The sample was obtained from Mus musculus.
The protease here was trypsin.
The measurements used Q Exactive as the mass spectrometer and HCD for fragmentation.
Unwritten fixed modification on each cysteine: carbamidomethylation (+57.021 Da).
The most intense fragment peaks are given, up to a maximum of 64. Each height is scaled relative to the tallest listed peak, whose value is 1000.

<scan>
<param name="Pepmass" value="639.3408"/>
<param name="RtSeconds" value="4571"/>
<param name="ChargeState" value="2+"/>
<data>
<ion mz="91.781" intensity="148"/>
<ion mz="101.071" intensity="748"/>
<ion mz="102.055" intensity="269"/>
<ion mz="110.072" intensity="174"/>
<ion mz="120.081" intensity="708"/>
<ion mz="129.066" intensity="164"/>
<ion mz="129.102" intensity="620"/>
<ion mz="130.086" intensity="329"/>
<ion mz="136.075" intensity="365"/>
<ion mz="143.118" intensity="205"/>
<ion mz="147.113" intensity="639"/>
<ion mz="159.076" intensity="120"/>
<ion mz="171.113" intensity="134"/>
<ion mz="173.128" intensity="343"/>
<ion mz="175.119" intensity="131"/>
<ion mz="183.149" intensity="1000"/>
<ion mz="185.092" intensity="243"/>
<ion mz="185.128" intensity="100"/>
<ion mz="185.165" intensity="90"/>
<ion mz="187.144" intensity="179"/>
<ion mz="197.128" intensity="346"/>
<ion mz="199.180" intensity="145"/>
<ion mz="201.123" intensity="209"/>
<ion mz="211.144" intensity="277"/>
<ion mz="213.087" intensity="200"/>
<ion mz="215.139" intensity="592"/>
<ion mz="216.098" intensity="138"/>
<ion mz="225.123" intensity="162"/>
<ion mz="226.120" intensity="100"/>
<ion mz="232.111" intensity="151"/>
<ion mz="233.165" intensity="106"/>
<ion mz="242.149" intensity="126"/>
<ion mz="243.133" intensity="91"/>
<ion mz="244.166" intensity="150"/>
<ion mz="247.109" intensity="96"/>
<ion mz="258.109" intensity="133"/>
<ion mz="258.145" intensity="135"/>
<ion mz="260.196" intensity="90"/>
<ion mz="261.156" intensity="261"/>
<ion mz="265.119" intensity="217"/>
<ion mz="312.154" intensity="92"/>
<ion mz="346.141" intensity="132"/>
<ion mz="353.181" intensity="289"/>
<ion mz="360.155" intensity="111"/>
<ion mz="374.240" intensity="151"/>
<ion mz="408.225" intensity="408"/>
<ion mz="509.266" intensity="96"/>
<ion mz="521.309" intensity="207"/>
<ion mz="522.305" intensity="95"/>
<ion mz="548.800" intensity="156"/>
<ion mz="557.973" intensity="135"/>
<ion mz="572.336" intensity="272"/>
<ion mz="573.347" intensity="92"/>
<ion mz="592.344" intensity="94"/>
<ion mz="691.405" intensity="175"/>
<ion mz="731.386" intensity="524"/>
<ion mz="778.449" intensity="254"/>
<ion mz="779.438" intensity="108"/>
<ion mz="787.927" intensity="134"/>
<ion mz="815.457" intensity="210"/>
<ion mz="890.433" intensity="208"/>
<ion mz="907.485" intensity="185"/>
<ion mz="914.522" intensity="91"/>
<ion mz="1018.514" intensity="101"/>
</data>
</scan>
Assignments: immonium Q 101.07, a1 102.06, immonium F 120.08, y1-H2O 129.10, y1-NH3 130.09, y1 147.11, a2 215.14, b2-H2O 225.12, b2 243.13, internal SGL 258.15, y2 261.16, b3-H2O 353.18, y3 408.23, y9-H2O(2+) 509.27, y4 521.31, y6 691.41, y7 778.45, y8 907.49, y9-NH3 1018.51
Best hit: ELQESGLIFNK
Confidence in the match: almost certain
Mods: none; Molecular formula: C57H92N14O19; Mass error: +0.6 ppm; Intensity explained: 42%; From protein: Surfeit locus protein 6 (Surf6, P70279); Position in protein: 186-196; Neutral mass: 1276.667 Da